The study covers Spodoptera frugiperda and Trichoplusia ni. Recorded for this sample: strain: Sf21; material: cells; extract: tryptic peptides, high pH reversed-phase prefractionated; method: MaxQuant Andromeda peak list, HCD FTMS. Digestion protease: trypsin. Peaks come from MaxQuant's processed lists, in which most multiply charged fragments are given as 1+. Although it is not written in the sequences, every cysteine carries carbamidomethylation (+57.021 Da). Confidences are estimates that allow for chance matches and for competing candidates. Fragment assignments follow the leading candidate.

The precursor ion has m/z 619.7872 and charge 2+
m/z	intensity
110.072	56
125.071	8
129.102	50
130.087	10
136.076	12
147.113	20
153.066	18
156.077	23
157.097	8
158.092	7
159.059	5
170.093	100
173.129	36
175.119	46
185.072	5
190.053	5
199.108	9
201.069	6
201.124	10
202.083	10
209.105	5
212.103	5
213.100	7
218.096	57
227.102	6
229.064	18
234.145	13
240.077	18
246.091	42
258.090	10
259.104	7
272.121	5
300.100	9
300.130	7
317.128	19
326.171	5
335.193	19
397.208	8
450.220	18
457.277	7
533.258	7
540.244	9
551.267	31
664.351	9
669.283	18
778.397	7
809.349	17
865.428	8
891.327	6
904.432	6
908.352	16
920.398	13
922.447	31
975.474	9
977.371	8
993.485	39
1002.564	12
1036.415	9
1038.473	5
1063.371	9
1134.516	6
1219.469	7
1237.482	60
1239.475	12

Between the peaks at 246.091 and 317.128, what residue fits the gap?
Gap: 71.037 | Match: alanine (A) | Residue mass: 71.037

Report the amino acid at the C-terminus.
It is lysine (K).

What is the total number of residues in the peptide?
Residue count: 12.

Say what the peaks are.
147.113 = y1 +K, 234.145 = y2 +S, 335.193 = y3 +T, 450.220 = y4 +D, 551.267 = y5 +T, 664.351 = y6 +I, 778.397 = y7 +N, 865.428 = y8 +S, 922.447 = y9 +G, 993.485 = y10 +A, 246.091 = b2 +NM, 317.128 = b3 +A, 129.102 = y1-H2O, 130.087 = y1-NH3, 533.258 = y5-H2O, 904.432 = y9-H2O, 975.474 = y10-H2O, 229.064 = b2-NH3, 300.100 = b3-NH3, 218.096 = a2, 259.104 = int GSN

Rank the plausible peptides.
NMAGSNITDTSK
Assignment confidence: secure, 99%

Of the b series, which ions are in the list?
b2 and b3.